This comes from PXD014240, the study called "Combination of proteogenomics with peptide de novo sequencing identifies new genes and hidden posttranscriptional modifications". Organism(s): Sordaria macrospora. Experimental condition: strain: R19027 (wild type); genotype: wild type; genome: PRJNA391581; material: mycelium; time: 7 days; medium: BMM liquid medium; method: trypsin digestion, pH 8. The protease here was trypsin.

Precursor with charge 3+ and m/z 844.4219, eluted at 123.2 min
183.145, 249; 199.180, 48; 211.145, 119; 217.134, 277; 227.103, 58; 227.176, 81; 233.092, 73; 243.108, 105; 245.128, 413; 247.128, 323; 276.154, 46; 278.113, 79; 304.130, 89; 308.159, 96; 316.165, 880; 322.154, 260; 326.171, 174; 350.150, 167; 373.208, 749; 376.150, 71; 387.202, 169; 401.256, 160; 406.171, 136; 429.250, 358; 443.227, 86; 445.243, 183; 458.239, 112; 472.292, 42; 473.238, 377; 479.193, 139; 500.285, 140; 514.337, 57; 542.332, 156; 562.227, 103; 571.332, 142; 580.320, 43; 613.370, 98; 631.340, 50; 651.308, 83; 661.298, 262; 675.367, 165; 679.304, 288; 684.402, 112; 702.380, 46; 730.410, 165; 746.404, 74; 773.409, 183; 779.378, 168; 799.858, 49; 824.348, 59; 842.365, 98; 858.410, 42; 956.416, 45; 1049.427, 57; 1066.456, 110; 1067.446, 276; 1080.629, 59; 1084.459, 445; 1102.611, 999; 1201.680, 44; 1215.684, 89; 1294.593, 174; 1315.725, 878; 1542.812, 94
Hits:
1. WYETVYNQPIYSAVAAPFALLD - 0.90
Modified residues: none; Elemental formula: C122H171N25O34; Bond coverage: 10 of 21; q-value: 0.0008; Order taken from the database: W1-Y2, T4-V5, P9-I10, Y11-A15, P17-L20, L21-D22
Peak labels:
183.145, 249 n/a; 199.180, 48 n/a; 211.145, 119 n/a; 217.134, 277 n/a; 227.103, 58 n/a; 227.176, 81 n/a; 233.092, 73 n/a; 243.108, 105 n/a; 245.128, 413 n/a; 247.128, 323 y2; 276.154, 46 n/a; 278.113, 79 n/a; 304.130, 89 n/a; 308.159, 96 n/a; 316.165, 880 internal-APF; 322.154, 260 a2; 326.171, 174 n/a; 350.150, 167 b2; 373.208, 749 n/a; 376.150, 71 n/a; 387.202, 169 internal-AAPF; 401.256, 160 n/a; 406.171, 136 internal-YNQ; 429.250, 358 internal-PFAL; 443.227, 86 n/a; 445.243, 183 n/a; 458.239, 112 n/a; 472.292, 42 n/a; 473.238, 377 n/a; 479.193, 139 b3; 500.285, 140 n/a; 514.337, 57 n/a; 542.332, 156 internal-PFALL; 562.227, 103 b4-H2O; 571.332, 142 n/a; 580.320, 43 n/a; 613.370, 98 n/a; 631.340, 50 internal-PIYSAV; 651.308, 83 a5; 661.298, 262 b5-H2O; 675.367, 165 y6; 679.304, 288 b5; 684.402, 112 n/a; 702.380, 46 n/a; 730.410, 165 n/a; 746.404, 74 y7; 773.409, 183 n/a; 779.378, 168 n/a; 799.858, 49 n/a; 824.348, 59 b6-H2O; 842.365, 98 b6; 858.410, 42 n/a; 956.416, 45 b7; 1049.427, 57 n/a; 1066.456, 110 b8-H2O; 1067.446, 276 b8-NH3; 1080.629, 59 n/a; 1084.459, 445 b8; 1102.611, 999 n/a; 1201.680, 44 n/a; 1215.684, 89 n/a; 1294.593, 174 b10; 1315.725, 878 n/a; 1542.812, 94 n/a